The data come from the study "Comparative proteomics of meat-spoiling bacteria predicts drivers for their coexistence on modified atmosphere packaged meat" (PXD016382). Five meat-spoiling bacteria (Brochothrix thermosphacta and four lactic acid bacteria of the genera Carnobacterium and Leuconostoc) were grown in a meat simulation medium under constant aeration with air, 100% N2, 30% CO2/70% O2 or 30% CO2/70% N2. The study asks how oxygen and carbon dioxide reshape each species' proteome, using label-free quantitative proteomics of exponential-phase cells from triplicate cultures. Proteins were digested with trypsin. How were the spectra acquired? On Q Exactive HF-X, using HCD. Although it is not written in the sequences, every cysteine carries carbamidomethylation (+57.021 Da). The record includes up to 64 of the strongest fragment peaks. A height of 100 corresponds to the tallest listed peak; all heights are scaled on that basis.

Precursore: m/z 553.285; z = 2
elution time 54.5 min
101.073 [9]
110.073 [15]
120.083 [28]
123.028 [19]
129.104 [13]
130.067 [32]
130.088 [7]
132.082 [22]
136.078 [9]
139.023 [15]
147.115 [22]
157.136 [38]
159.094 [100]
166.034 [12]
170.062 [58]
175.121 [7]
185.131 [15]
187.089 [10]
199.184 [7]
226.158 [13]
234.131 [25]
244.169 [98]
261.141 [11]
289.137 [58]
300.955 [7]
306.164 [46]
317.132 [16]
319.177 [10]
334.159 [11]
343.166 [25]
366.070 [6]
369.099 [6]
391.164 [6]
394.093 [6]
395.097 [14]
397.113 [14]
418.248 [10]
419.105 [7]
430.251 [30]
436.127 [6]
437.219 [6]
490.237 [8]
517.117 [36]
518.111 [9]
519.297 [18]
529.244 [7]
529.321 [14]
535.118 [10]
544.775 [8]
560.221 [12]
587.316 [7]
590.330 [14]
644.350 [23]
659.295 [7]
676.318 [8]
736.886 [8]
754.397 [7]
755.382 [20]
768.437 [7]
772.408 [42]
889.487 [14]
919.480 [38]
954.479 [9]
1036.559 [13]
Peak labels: 101.073 is immonium Q, 120.083 is immonium F, 129.104 is y1-H2O, 130.088 is y1-NH3, 147.115 is y1, 159.094 is immonium W, 226.158 is y2-H2O, 244.169 is y2, 306.164 is a2, 334.159 is b2, 343.166 is QDV internal, 391.164 is FQD internal, 430.251 is y3, 490.237 is FQDV internal, 529.244 is QDVW internal, 529.321 is y4, 544.775 is precursor-NH3 2+, 560.221 is b4-NH3, 644.350 is y5, 659.295 is b5-NH3, 676.318 is b5, 754.397 is y6-H2O, 755.382 is y6-NH3, 772.408 is y6, 919.480 is y7
Best hit: WFQDVWPK (confident, 99%)
Mods: none; Matched intensity: 50%; Protein match: Maltodextrin-binding protein (RAK27_08035, A0AAW9JVF5); Neutral mass: 1104.555 Da; Residues the ladder does not order: none